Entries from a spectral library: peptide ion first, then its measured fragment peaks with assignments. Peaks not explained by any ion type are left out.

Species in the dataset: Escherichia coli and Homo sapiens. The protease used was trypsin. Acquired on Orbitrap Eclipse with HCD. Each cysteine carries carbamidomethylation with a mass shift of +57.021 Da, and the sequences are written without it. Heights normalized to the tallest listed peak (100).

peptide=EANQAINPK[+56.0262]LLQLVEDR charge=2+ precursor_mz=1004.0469
175.12 18 y1
183.08 6 b2-H2O
200.10 3 internal QA
201.09 5 b2
201.12 8 internal VE-CO
229.12 9 internal VE
242.15 5 internal LQ
243.11 14 internal NQ
282.18 9 internal PK[+56.0262]
290.15 10 y2
297.12 19 b3-H2O
313.19 3 internal QAI
314.15 21 internal ANQ
315.13 6 b3
355.23 3 internal LLQ
385.18 5 internal ANQA
395.27 8 internal PK[+56.0262]L
396.22 6 internal NPK[+56.0262]
402.16 3 y3-NH3
419.19 13 y3
425.18 19 b4-H2O
427.23 4 internal NQAI
443.19 8 b4
496.22 21 b5-H2O
497.20 10 b5-NH3
509.31 3 internal INPK[+56.0262]
514.23 21 b5
518.26 12 y4
609.30 3 b6-H2O
610.28 4 b6-NH3
627.31 7 b6
631.34 10 y5
633.87 4 y10++
636.41 4 internal PK[+56.0262]LLQ
724.33 4 b7-NH3
741.36 3 b7
742.37 5 y6-NH3
759.40 12 y6
872.48 19 y7
985.57 15 y8
1169.69 6 y9
1266.74 100 y10
1363.76 6 y11-NH3
1380.78 78 y11
1493.87 30 y12
1564.90 14 y13
How sure: strong